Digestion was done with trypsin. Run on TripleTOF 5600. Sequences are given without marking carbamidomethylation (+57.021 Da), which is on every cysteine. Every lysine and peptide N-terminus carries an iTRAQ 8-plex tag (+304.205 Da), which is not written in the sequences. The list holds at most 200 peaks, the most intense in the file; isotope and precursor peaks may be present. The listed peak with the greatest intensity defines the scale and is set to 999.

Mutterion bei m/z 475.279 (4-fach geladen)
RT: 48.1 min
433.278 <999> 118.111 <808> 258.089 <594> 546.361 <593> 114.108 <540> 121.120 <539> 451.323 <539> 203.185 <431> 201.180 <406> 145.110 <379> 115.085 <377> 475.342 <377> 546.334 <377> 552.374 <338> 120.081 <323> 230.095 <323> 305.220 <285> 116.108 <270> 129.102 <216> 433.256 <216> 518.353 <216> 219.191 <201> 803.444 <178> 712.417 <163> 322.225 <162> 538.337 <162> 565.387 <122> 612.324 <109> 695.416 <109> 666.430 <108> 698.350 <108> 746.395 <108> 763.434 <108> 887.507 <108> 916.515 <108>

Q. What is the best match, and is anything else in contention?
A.
* QIPCIVSMLTK | very high, 99%

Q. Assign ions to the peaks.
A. 451.323 = y1 +K | 552.374 = y2 +T | 433.278 = b1 +Q | 546.361 = b2 +I | 803.444 = b4 +PC | 916.515 = b5 +I | 433.256 = y5-H2O^2+ | 518.353 = a2 | 114.108 = tag reporter | 116.108 = tag reporter | 118.111 = tag reporter | 121.120 = tag reporter

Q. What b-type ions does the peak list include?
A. b1, b2, b4 and b5.